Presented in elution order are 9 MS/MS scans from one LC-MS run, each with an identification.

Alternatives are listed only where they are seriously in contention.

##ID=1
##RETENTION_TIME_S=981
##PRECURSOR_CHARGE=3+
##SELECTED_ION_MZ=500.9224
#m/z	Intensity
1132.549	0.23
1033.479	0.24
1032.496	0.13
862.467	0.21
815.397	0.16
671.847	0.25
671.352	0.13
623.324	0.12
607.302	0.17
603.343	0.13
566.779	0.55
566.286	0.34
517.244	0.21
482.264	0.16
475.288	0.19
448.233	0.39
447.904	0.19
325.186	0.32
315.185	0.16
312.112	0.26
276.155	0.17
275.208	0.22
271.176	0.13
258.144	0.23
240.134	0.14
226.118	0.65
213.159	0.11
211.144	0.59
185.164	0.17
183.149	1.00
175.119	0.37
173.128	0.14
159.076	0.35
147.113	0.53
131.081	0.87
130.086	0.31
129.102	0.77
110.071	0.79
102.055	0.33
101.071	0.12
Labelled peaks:
* 147.113 = y1 +K
* 275.208 = y2 +K
* 475.288 = y4 +AE
* 603.343 = y5 +Q
* 1033.479 = y9
* 517.244 = y9++
* 1132.549 = y10 +V
* 566.779 = y10++
* 623.324 = y11++ +I
* 671.847 = y12++ +P
* 448.233 = y12+++
* 159.076 = b2 +SA
* 129.102 = y1-H2O
* 130.086 = y1-NH3
* 131.081 = a2
* 482.264 = internal-PIVGD
* 101.071 = imm Q
* 102.055 = imm E
Rank 1: SAPIVGDQ[Deamidated]EQAEKK
Probability: 90%
Other possibilities: SAPIVGDQEQ[Deamidated]AEKK [5%]
Mods: deamidation on Q8; From protein: A-kinase anchor protein 3 (AKAP3, O75969); Protein positions: 575-588

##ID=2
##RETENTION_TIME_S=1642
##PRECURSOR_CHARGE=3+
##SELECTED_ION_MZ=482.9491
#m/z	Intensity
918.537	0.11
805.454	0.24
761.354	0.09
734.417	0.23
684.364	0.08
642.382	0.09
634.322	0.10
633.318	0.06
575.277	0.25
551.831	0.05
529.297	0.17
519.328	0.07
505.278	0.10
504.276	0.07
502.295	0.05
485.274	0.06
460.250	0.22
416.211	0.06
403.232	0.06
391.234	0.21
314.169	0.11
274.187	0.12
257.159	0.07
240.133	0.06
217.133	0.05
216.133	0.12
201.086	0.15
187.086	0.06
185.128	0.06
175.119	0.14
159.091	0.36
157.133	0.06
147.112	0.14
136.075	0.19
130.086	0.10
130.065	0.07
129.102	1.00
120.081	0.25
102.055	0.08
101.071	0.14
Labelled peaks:
* 147.112 = y1 +K
* 391.234 = y3 +PF
* 519.328 = y4 +K
* 734.417 = y6 +SQ
* 805.454 = y7 +A
* 403.232 = y7++
* 918.537 = y8 +L
* 551.831 = y10++ +AL
* 216.133 = b2 +SK
* 416.211 = b4 +EA
* 529.297 = b5 +L
* 642.382 = b6 +L
* 129.102 = y1-H2O
* 130.086 = y1-NH3
* 502.295 = y4-NH3
* 314.169 = internal-EAL
* 101.071 = imm Q
* 102.055 = imm E
* 120.081 = imm F
Rank 1: SKEALLASQKPFK
Probability: 99%
Mods: none; From protein: Protein FAM161A (FAM161A, Q3B820); Protein positions: 314-326

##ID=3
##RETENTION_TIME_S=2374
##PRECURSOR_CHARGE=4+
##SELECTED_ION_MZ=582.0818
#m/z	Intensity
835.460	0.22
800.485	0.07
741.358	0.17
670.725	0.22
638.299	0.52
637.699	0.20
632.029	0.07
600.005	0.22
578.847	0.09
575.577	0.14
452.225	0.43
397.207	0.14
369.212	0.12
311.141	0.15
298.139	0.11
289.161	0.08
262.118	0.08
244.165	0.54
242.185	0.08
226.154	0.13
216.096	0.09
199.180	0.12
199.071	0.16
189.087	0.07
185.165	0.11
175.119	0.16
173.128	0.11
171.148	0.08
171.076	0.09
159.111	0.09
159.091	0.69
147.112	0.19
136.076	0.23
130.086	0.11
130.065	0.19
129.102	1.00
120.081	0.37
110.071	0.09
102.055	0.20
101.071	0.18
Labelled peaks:
* 147.112 = y1 +K
* 244.165 = y2 +P
* 800.485 = y7
* 578.847 = y10++ +VEK
* 835.460 = y15++
* 600.005 = y16+++ +K
* 637.699 = y17+++ +L
* 670.725 = y18+++ +V
* 129.102 = y1-H2O
* 130.086 = y1-NH3
* 226.154 = y2-H2O
* 199.071 = b2-H2O
* 298.139 = b3-H2O
* 397.207 = b4-H2O
* 102.055 = a1
* 189.087 = a2
* 101.071 = imm Q
Rank 1: ESVVLKGQEAQVEKSELKVPK
Probability: 90%
Mods: none; From protein: Testis-expressed basic protein 1 (TSBP1, Q5SRN2); Protein positions: 402-422

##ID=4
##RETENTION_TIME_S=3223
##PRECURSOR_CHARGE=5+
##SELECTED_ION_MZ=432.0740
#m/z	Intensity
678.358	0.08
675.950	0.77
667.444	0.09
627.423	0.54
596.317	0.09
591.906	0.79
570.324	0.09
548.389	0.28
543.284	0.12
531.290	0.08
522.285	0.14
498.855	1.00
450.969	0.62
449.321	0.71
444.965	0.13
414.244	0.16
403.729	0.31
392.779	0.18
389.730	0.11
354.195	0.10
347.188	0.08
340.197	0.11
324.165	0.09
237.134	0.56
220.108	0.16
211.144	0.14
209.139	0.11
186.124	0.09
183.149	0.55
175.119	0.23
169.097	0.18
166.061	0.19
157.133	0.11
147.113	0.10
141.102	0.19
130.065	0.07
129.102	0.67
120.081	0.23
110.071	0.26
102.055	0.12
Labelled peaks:
* 175.119 = y1 +R
* 392.779 = y6++
* 449.321 = y7++ +L
* 498.855 = y8++ +V
* 548.389 = y9++ +V
* 591.906 = y10++ +S
* 627.423 = y11++ +A
* 675.950 = y12++ +P
* 450.969 = y12+++
* 237.134 = b2 +VH
* 324.165 = b3 +S
* 596.317 = b6 +SGK
* 347.188 = b7++ +P
* 403.729 = b8++ +I
* 531.290 = b11++ +PAS
* 522.285 = b11-H2O++
* 209.139 = a2
* 141.102 = internal-PA-CO
* 169.097 = internal-PA
* 183.149 = internal-PI-CO
* 186.124 = internal-GK
* 211.144 = internal-PI
* 110.071 = imm H
Rank 1: VHSSGKPIPASVVLKRVLLR
Probability: 99%
Mods: none; From protein: A-kinase anchor protein 4 (AKAP4, Q5JQC9); Protein positions: 354-373

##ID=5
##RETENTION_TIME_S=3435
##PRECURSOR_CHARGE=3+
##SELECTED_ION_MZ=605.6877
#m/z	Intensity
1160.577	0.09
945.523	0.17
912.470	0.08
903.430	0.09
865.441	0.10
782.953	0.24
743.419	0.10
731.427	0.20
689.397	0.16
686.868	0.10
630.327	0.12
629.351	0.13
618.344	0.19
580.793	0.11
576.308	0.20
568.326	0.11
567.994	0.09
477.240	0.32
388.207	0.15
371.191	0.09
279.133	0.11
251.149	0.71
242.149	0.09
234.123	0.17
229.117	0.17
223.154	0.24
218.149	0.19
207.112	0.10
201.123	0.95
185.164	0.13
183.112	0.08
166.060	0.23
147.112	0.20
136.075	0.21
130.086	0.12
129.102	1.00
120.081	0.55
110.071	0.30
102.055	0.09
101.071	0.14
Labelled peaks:
* 147.112 = y1 +K
* 218.149 = y2 +A
* 618.344 = y6
* 731.427 = y7 +I
* 945.523 = y9 +DV
* 782.953 = y14++
* 567.994 = y15+++ +H
* 251.149 = b2 +LH
* 388.207 = b3 +H
* 629.351 = b5 +IQ
* 129.102 = y1-H2O
* 130.086 = y1-NH3
* 201.123 = y2-NH3
* 223.154 = a2
* 242.149 = internal-IQ
* 101.071 = imm Q
* 102.055 = imm E
* 110.071 = imm H
* 568.326 = y15+++ 13C
Rank 1: LHHIQLKDVISEAIAK
Probability: 99%
Mods: none; From protein: Adenylate kinase 7 (AK7, Q96M32); Protein positions: 393-408

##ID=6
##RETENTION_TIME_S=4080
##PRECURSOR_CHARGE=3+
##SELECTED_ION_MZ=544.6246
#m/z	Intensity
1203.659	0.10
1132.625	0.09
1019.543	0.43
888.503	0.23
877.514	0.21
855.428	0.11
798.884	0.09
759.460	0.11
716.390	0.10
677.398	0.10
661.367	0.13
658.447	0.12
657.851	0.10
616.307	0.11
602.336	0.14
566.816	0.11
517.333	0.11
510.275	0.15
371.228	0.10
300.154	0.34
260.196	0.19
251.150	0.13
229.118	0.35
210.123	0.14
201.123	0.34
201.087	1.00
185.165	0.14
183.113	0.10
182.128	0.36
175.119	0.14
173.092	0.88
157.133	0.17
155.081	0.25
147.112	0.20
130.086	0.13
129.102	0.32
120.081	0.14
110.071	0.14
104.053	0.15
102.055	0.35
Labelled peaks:
* 147.112 = y1 +K
* 260.196 = y2 +L
* 517.333 = y4 +KE
* 759.460 = y6 +Q[Deamidated]L
* 888.503 = y7 +E
* 1019.543 = y8 +M
* 510.275 = y8++
* 1132.625 = y9 +I
* 566.816 = y9++
* 1203.659 = y10 +A
* 602.336 = y10++
* 716.390 = y12++ +VE
* 201.087 = b2 +AE
* 300.154 = b3 +V
* 129.102 = y1-H2O
* 130.086 = y1-NH3
* 371.228 = y3-H2O
* 657.851 = y11-H2O++
* 173.092 = a2
* 201.123 = internal-EV-CO
* 229.118 = internal-EV
* 102.055 = imm E
* 104.053 = imm M
Rank 1: AEVEAIMEQ[Deamidated]LKELK
Probability: 99%
Mods: deamidation on Q9; From protein: Outer dense fiber protein 2 (ODF2, Q5BJF6); Protein positions: 379-392

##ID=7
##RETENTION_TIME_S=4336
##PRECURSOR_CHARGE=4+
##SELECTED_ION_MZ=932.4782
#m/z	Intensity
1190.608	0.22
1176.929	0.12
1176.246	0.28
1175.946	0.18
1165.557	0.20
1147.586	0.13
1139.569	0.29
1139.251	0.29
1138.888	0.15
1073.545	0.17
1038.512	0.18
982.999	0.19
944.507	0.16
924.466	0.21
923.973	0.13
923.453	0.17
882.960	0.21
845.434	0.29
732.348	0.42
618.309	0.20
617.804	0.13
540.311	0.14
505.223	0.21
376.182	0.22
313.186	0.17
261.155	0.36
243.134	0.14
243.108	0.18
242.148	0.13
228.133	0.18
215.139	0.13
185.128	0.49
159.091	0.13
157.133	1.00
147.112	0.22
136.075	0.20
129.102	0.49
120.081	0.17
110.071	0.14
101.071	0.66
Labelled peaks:
* 147.112 = y1 +K
* 261.155 = y2 +N
* 376.182 = y3 +D
* 505.223 = y4 +E
* 618.309 = y5 +L
* 732.348 = y6 +N
* 845.434 = y7 +I
* 944.507 = y8 +V
* 1073.545 = y9 +E
* 982.999 = y17++
* 1190.608 = y21++
* 185.128 = b2 +AL
* 313.186 = b3 +Q
* 540.311 = b5 +NL
* 617.804 = b11++
* 129.102 = y1-H2O
* 1038.512 = y18-NH3++
* 157.133 = a2
* 215.139 = internal-LE-CO
* 228.133 = internal-NL
* 242.148 = internal-LQ
* 243.108 = internal-QN
* 243.134 = internal-LE
* 101.071 = imm Q
* 110.071 = imm H
Rank 1: ALQNLDLSHNQISSLQGLENHDLLEVINLEDNK
Probability: 90%
Mods: none; From protein: Leucine-rich repeat and guanylate kinase domain-containing protein (LRGUK, Q96M69); Protein positions: 281-313

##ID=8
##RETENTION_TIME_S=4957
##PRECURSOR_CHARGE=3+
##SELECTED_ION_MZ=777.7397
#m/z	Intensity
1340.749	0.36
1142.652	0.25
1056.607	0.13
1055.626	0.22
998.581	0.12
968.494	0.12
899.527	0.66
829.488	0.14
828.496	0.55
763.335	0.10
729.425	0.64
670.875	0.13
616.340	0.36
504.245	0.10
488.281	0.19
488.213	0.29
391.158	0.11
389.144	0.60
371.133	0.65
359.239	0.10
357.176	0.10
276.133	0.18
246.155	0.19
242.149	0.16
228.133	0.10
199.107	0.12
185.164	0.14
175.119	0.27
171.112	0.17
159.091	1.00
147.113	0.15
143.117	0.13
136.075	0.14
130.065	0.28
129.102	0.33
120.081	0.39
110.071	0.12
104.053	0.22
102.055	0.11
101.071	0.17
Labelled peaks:
* 175.119 = y1 +R
* 246.155 = y2 +A
* 359.239 = y3 +I
* 488.281 = y4 +E
* 616.340 = y5 +Q
* 729.425 = y6 +L
* 828.496 = y7 +V
* 899.527 = y8 +A
* 1055.626 = y10 +GV
* 1142.652 = y11 +S
* 1340.749 = y13 +PT
* 670.875 = y13++
* 389.144 = b3 +DSW
* 488.213 = b4 +V
* 763.335 = b7 +FGA
* 371.133 = b3-H2O
* 143.117 = internal-VA-CO
* 171.112 = internal-VA
* 199.107 = internal-PT
* 228.133 = internal-GVA
* 242.149 = internal-LQ
* 276.133 = internal-FGA
* 357.176 = internal-GAID
* 101.071 = imm Q
* 102.055 = imm E
* 120.081 = imm F
* 159.091 = imm W
Rank 1: DSWVFGAIDPTSGVAVLQEIAR
Probability: 99%
Mods: none; From protein: N-acetylated-alpha-linked acidic dipeptidase 2 (NAALAD2, Q9Y3Q0); Protein positions: 369-390

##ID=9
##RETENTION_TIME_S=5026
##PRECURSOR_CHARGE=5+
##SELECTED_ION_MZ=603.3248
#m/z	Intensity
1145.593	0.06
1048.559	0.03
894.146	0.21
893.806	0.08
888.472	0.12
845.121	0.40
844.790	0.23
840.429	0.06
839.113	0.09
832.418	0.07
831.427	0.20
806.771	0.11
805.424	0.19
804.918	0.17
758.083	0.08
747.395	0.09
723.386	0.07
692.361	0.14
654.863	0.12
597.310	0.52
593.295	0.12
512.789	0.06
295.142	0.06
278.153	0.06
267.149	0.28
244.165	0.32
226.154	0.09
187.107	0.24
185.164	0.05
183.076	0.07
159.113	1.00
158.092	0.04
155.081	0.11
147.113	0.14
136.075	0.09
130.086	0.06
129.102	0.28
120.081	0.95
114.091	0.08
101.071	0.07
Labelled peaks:
* 147.113 = y1 +K
* 244.165 = y2 +P
* 723.386 = y12++
* 831.427 = y14++ +SE
* 806.771 = y20+++
* 844.790 = y21+++ +N
* 893.806 = y22+++ +F
* 187.107 = b2 +SV
* 129.102 = y1-H2O
* 130.086 = y1-NH3
* 226.154 = y2-H2O
* 159.113 = a2
* 267.149 = internal-FF-CO
* 295.142 = internal-FF
* 101.071 = imm Q
* 120.081 = imm F
* 845.121 = y21+++ 13C
* 894.146 = y22+++ 13C
Rank 1: SVFFNFIRNLLSETIFKRDQSPEPK
Probability: 90%
Mods: none; From protein: A-kinase anchor protein 3 (AKAP3, O75969); Protein positions: 592-616

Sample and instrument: The sample was taken from Homo sapiens. Experimental condition: material: ejaculated spermatozoa. Proteolytic enzyme: trypsin. The fragments were produced by HCD.